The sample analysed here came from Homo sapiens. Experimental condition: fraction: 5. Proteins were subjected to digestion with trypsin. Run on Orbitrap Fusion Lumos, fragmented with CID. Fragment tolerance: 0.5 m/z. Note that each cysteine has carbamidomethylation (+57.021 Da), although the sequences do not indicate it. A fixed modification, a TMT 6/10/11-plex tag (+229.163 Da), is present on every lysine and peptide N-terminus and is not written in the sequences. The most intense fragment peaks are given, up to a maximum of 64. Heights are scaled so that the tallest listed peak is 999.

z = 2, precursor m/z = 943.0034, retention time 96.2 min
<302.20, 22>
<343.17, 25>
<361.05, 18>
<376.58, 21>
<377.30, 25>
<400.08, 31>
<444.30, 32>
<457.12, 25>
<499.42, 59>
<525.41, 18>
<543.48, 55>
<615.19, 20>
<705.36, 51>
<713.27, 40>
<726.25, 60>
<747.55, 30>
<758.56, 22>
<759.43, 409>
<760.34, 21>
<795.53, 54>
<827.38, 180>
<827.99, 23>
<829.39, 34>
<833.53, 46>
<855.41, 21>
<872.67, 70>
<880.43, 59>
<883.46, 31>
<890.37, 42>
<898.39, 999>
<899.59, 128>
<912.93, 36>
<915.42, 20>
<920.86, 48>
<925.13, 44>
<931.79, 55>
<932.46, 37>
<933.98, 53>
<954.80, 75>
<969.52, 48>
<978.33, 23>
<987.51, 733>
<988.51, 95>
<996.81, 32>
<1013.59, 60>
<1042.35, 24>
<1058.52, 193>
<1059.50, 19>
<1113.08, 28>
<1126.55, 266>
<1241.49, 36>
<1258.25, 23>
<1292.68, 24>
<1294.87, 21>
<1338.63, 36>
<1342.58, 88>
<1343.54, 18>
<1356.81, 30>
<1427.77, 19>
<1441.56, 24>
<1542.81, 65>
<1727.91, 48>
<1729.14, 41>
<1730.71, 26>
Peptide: LTVTDLDAPNSPAWR (0.99)
Modifications: only the fixed ones; Elemental formula: C81[13C]4H134N21[15N]O26; Error: -1.2 ppm; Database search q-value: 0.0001; Source protein: Cadherin-3 (CDH3, P22223); Protein positions: 349-363; Organism: Homo sapiens
Peak labels:
  361.05 y2
  444.30 b2
  525.41 b3-H2O
  543.48 b3
  713.27 y6-NH3
  759.43 b5
  760.34 b5+i
  827.38 y7
  872.67 b6
  880.43 y8-H2O
  898.39 y8
  899.59 y8+i
  933.98 prec-H2O(2+)
  969.52 b7-H2O
  987.51 b7
  988.51 b7+i
  1013.59 y9
  1058.52 b8
  1059.50 b8+i
  1126.55 y10
  1241.49 y11
  1338.63 b11-H2O
  1342.58 y12
  1343.54 y12+i
  1356.81 b11
  1441.56 y13
  1542.81 y14